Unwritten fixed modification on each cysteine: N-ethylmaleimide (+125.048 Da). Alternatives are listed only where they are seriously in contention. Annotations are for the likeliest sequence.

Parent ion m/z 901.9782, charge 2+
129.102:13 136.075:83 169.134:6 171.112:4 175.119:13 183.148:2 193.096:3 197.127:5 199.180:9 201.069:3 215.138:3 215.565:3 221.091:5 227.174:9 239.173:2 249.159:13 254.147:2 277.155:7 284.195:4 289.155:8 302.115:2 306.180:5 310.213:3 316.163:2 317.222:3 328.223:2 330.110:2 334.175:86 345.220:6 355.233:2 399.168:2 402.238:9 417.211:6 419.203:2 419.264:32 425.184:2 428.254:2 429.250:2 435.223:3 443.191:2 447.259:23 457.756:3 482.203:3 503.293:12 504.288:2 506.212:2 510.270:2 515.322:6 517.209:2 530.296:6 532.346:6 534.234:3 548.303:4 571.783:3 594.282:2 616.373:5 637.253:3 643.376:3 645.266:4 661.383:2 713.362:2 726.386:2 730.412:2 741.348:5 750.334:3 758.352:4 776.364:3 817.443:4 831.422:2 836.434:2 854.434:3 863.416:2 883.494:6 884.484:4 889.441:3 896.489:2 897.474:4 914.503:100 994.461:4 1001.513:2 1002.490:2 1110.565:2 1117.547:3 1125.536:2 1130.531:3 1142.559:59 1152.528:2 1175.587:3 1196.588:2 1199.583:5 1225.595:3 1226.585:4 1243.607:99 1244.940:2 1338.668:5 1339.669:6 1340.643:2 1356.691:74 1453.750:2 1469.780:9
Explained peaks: y1 = 175.119, y3 = 345.220, y5 = 503.293, y6 = 616.373, y7 = 730.412, y8 = 817.443, y9 = 914.503, y9++ = 457.756, y10 = 1142.559, y10++ = 571.783, y11 = 1243.607, y12 = 1356.691, y13 = 1469.780, b2 = 171.112, b3 = 334.175, b4 = 447.259, b6 = 661.383, b7 = 889.441, y9-H2O = 896.489, y9-NH3 = 897.474, y10-NH3 = 1125.536, y11-H2O = 1225.595, y11-NH3 = 1226.585, y12-H2O = 1338.668, y13-H2O++ = 726.386, y15-H2O++ = 836.434, b3-H2O = 316.163, b4-H2O = 429.250, b6-H2O = 643.376, b12-H2O = 1339.669, b12-NH3 = 1340.643, a3 = 306.180, a4 = 419.264, int. GY-CO = 193.096, int. LT-H2O = 197.127, int. IL-CO = 199.180, int. LT = 215.138, int. GY = 221.091, int. IL = 227.174, int. YI-CO = 249.159, int. YI = 277.155, int. TC-CO = 302.115, int. ILT-H2O = 310.213, int. ILT = 328.223, int. TC = 330.110, int. LTC-H2O = 425.184, int. LTC = 443.191, Y immonium = 136.075
Potential peptides:
1. LGYILTCPSNLGTGLR: 98%
Mods: only the fixed ones
Theoretical neutral mass: 1801.9397 Da
Bonds covered: 12 of 15
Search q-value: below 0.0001
Precursor neutral mass: 1801.942 Da

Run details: The material is from Rattus norvegicus. Recorded for this sample: material: cardiac mitochondria; treatment: ex vivo ischemia-reperfusion; medium: hyperglycemic Krebs-Henseleit buffer. The sample was digested using trypsin. Acquisition was done on Q Exactive HF.